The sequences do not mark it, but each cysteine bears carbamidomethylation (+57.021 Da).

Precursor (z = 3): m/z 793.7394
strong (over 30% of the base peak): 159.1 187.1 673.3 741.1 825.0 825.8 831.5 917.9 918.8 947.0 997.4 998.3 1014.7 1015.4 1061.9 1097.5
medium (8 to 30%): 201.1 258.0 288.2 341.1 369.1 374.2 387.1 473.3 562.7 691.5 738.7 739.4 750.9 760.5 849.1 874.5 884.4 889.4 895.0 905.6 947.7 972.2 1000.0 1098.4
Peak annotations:
374.2,y3
473.3,y4
673.3,y6
760.5,y7
831.5,y8
738.7,y13^2
825.0,y15^2
874.5,y16^2
917.9,y17^2
997.4,y19^2
1061.9,y20^2
1097.5,y21^2
187.1,b2
258.0,b3
387.1,b4
159.1,a2
Top candidate: SVAETGSVGDRLMNMASSLVQVK
Estimated probability: 0.99
Alternatives: none
Mods: none
Chemical formula: C98H171N29O35S2
Theoretical neutral mass: 2378.1934 Da
Cleavages seen: 12 of 22
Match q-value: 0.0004
Measured neutral mass: 2378.196 Da

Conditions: The material is from Methylorubrum extorquens PA1. The sample: strain: PA1; material: bacterial cells. The protein sample was treated with trypsin for digestion. Which instrument and fragmentation? Orbitrap Fusion and HCD. Expect fragment mass errors of up to 0.5 m/z.